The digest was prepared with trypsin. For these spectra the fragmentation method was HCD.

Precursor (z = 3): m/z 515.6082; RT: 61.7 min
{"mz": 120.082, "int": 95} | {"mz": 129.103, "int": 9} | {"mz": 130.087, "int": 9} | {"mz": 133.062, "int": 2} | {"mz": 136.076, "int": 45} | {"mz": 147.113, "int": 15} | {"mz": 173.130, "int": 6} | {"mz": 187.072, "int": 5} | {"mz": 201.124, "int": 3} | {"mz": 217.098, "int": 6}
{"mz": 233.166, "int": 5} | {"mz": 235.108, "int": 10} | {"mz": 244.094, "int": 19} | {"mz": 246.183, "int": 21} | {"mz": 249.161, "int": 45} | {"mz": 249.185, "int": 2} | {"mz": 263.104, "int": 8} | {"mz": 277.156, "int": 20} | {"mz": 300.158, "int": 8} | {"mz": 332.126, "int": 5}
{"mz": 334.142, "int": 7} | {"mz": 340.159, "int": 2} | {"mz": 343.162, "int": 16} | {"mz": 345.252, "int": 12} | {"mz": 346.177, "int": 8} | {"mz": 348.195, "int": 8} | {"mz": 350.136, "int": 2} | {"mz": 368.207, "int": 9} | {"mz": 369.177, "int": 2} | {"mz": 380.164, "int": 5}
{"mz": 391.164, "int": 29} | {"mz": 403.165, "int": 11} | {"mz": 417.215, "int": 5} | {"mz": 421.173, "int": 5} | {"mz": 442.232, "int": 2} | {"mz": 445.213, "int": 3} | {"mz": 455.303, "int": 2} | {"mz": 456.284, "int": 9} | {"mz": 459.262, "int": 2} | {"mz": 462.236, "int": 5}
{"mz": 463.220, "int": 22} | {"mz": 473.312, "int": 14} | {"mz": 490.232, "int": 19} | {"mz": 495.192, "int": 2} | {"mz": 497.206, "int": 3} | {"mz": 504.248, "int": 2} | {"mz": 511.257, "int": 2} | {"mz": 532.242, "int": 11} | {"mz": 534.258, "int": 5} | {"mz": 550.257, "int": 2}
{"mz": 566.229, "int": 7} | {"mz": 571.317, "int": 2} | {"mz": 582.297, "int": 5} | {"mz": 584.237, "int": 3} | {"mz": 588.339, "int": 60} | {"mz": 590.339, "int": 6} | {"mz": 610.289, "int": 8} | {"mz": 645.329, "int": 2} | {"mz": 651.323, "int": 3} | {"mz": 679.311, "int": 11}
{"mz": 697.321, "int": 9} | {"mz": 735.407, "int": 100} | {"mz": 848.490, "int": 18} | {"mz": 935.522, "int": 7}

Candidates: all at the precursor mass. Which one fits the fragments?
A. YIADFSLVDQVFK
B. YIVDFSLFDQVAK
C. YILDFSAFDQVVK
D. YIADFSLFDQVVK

It is D, YIADFSLFDQVVK. The matched b and y ions number 10 for A, 2 for B, 9 for C and 15 for D.

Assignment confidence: 0.99
Fragment annotation:
120.082	immonium F
129.103	y1-H2O
130.087	y1-NH3
136.076	immonium Y
147.113	y1
173.130	y3++
187.072	internal AD
201.124	internal SL
217.098	internal FS-H2O
235.108	internal FS
244.094	internal DQ
246.183	y2
249.161	a2
263.104	internal DF
277.156	b2
300.158	internal IAD
332.126	internal DFS-H2O
334.142	internal ADF
343.162	internal DQV
345.252	y3
348.195	b3
350.136	internal DFS
368.207	y6++
391.164	internal FDQ
421.173	internal ADFS
442.232	internal DQVV
445.213	b4-H2O
455.303	y4-H2O
456.284	y4-NH3
459.262	y8-H2O++
463.220	b4
473.312	y4
490.232	internal FDQV
504.248	internal LFDQ
571.317	y5-NH3
582.297	a5
588.339	y5
610.289	b5
679.311	b6-H2O
697.321	b6
735.407	y6
848.490	y7
935.522	y8